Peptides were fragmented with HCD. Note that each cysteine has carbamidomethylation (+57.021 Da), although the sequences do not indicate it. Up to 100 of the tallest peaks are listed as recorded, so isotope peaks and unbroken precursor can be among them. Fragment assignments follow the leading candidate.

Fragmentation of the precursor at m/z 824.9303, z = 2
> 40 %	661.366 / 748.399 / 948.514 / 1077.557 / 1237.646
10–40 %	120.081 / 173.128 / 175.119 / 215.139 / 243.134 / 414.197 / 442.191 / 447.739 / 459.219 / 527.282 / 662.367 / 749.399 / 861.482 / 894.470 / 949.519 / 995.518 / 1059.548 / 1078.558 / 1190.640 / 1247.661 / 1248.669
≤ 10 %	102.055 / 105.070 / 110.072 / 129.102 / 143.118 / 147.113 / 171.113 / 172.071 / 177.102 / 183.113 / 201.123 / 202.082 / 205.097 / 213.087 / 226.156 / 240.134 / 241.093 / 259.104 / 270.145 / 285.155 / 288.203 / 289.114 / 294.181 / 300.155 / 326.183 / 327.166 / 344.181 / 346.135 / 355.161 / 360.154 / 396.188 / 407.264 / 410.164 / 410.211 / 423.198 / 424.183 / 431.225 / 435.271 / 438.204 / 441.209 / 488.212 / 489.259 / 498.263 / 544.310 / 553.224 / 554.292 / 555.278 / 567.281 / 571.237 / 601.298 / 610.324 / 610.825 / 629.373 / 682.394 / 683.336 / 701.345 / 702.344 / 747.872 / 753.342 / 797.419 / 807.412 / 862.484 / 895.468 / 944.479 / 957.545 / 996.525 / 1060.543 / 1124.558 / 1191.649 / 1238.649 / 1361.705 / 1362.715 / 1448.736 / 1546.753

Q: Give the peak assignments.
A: immonium E at 102.055, immonium F at 120.081, int(GL-CO) at 143.118, int(GL) at 171.113, int(NG) at 172.071, a2 at 173.128, y1 at 175.119, b2-H2O at 183.113, b2 at 201.123, int(SN) at 202.082, int(LE-CO) at 215.139, int(SNG-H2O) at 241.093, int(LE) at 243.134, int(SNG) at 259.104, b3-H2O at 270.145, int(NGL) at 285.155, y2 at 288.203, int(SSN) at 289.114, int(GLE) at 300.155, int(SSNG) at 346.135, int(NGLE) at 414.197, a5 at 431.225, y3 at 435.271, b5-H2O at 441.209, b5-NH3 at 442.191, b5 at 459.219, b6-H2O at 554.292, b6-NH3 at 555.278, y5 at 661.366, y5 M+1 at 662.367, b7-H2O at 683.336, b7 at 701.345, y6 at 748.399, y6 M+1 at 749.399, y7 at 861.482, y7 M+1 at 862.484, y8 at 948.514, y8 M+1 at 949.519, y9-H2O at 1059.548, y9-H2O M+1 at 1060.543, y9 at 1077.557, y9 M+1 at 1078.558, y10 at 1190.640, y10 M+1 at 1191.649, y11 at 1247.661, y11 M+1 at 1248.669, y12 at 1361.705, y12 M+1 at 1362.715, y13 at 1448.736

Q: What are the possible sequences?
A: LSSNGLESLSPEFLR - 0.99